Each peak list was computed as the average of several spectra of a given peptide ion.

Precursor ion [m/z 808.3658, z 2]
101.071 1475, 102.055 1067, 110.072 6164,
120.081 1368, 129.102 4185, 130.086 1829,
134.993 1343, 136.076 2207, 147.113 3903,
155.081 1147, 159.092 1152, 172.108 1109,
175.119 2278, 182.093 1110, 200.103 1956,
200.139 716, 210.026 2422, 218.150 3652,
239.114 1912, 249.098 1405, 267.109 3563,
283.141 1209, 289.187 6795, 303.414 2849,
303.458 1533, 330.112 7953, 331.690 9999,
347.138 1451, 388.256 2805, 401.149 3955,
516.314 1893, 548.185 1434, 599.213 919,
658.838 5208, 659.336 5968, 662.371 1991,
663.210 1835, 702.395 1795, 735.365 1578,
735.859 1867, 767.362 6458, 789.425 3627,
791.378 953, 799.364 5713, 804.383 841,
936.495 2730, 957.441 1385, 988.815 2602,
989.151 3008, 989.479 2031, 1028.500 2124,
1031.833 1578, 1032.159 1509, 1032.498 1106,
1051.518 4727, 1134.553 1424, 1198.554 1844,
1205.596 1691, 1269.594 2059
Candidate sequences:
  QAM[+15.9949]AM[+15.9949]DFSWQVAAK [very high, 99%]
PTMs: oxidation on M3 and oxidation on M5
Explained intensity: 49%
Protein match: Glycogen synthase (glgA, P0A6U8)
Taxon: Escherichia coli
Stretches of unproven order: Q1-A2
Fragment annotation: 101.071 = a1, 120.081 = imm(F), 129.102 = y1-18, 130.086 = y1-17, 147.113 = y1, 159.092 = imm(W), 172.108 = a2, 182.093 = b2-18, 200.103 = b2, 200.139 = y2-18, 218.150 = y2, 283.141 = b3-64, 289.187 = y3, 330.112 = b3-17, 347.138 = b3, 388.256 = y4, 401.149 = b4-17, 516.314 = y5, 548.185 = b5-17, 663.210 = b6-17, 702.395 = y6, 789.425 = y7, 799.364 = parent-18^2, 936.495 = y8, 1051.518 = y9, 1134.553 = y10-64, 1198.554 = y10, 1205.596 = y11-64, 1269.594 = y11

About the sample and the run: The specimen is from Escherichia coli. Spectra were acquired by HCD fragmentation.